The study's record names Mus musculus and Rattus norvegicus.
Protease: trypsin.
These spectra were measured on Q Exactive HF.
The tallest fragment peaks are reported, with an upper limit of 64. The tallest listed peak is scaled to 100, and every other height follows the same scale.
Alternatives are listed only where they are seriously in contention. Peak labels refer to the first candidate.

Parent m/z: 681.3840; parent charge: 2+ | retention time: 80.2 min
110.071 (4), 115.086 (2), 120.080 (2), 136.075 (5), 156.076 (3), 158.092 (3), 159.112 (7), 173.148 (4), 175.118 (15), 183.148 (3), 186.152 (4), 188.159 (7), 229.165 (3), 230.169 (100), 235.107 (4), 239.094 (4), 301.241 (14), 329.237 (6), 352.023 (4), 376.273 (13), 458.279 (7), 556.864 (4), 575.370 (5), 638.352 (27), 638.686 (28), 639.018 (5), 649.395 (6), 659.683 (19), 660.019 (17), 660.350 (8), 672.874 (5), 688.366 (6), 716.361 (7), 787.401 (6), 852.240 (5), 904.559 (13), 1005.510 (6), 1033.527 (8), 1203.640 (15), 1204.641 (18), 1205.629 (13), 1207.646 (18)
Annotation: 376.27: y1 +K(tmt), 575.37: y3 +AQ, 1033.53: y7, 329.24: b1 +(tmt)-V, 458.28: b2 +E, 716.36: b4 +EE, 787.40: b5 +A, 301.24: a1, 688.37: a4, 672.87: prec-NH3++, 230.17: tag ion
Ranked matches:
- (tmt)-VEEEAAQK(tmt) - 98%
Theoretical neutral mass: 1360.7604 Da | Matched intensity: 39% | Backbone bonds with an ion: 5 of 7